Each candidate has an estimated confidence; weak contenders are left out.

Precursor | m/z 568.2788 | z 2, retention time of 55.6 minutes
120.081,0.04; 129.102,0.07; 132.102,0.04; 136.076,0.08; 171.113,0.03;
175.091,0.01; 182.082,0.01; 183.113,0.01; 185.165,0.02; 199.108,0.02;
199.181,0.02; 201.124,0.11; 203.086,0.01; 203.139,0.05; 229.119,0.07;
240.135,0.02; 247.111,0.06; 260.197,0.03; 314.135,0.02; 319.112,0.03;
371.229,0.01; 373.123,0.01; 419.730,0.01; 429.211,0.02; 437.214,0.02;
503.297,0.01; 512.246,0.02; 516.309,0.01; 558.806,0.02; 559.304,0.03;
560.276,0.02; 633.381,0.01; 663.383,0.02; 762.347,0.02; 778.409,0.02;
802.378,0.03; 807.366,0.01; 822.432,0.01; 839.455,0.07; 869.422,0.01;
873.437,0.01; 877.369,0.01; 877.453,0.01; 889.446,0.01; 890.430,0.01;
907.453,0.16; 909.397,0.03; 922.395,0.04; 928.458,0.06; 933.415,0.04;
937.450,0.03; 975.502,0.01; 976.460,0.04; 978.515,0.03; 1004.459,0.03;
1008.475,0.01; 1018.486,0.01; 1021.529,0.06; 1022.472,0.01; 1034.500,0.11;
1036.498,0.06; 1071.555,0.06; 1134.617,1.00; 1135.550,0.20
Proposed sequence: TPDAM[+15.9949]KAAMAL
Probability: 0.90
Chemical formula: C47H82N12O16S2 | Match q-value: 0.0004 | Species: Homo sapiens | Observed mass: 1134.543 Da
Labelled peaks: precursor = 1135.550, y10 = 1034.500, y2 = 203.139, b9 = 933.415, a10 = 976.460, y1 = 132.102, b10 = 1004.459, y9 = 937.450, a2 = 171.113, b8 = 802.378, b3 = 314.135, b2 = 199.108, b9-CH4SO = 869.422

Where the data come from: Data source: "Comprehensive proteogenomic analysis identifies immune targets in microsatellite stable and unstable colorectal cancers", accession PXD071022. Species sampled: Homo sapiens. The analysis was done without digesting the sample with a protease. Spectrometer: Orbitrap Ascend.